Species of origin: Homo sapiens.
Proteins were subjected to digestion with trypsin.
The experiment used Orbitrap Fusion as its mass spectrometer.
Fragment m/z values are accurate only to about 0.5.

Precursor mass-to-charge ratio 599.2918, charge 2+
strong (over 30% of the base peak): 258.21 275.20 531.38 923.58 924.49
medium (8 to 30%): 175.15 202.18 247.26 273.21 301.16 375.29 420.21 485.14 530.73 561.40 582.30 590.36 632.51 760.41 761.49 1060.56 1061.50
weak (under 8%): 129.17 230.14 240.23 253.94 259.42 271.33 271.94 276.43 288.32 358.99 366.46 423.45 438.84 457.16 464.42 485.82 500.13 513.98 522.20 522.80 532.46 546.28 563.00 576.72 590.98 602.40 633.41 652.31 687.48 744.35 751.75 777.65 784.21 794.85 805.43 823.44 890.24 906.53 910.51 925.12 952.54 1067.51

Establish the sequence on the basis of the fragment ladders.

The precursor is at m/z 599.2918, its charge is 2+, and its neutral mass is 1196.569 Da.

y ions: C-terminus first, starting mass water plus a proton (19.018):
y1 175.15: +156.13 = R
y2 288.32: +113.17 = L/I
y3 375.29: +86.97 = S
y 561.40: +186.11 = perhaps W, or A + D, or E + G, or S + V (order unknown)
y 632.51: +71.11 = A
y 760.41: +127.90 = K/Q
y 923.58: +163.17 = Y
y 1060.56: +136.98 = H
The whole peptide (MH+) lies 137.02 above the last y ion, matching H

b ladder as read from the N-terminus, with a proton (1.007) as the base:
b2 275.20: +274.19 = perhaps C(+57.02) + N, or H + H (order unknown)
b 823.44: +548.24 = a stretch of undetermined residues
b 910.51: +87.07 = S
From the final b ion to the whole peptide (MH+ minus water): 269.06 = perhaps L/I + R (order unknown)

Sequence with mass gaps: HHY(K/Q)A[186.11]SLR. L stands for leucine or isoleucine, which have the same mass.

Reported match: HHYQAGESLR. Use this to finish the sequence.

Gap 186.11 -> GE (186.064)
The peptide's calculated mass is 1196.569 Da.

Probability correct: 0.99
Labelled peaks: 175.15 is y1; 247.26 is a2; 271.33 is y2-NH3; 275.20 is b2; 288.32 is y2; 375.29 is y3; 420.21 is b3-H2O; 530.73 is y9 2+; 561.40 is y5; 590.36 is parent-H2O 2+; 632.51 is y6; 633.41 is y6 13C; 760.41 is y7; 761.49 is y7 13C; 805.43 is b7-H2O; 823.44 is b7; 906.53 is y8-NH3; 910.51 is b8; 923.58 is y8; 924.49 is y8 13C; 1060.56 is y9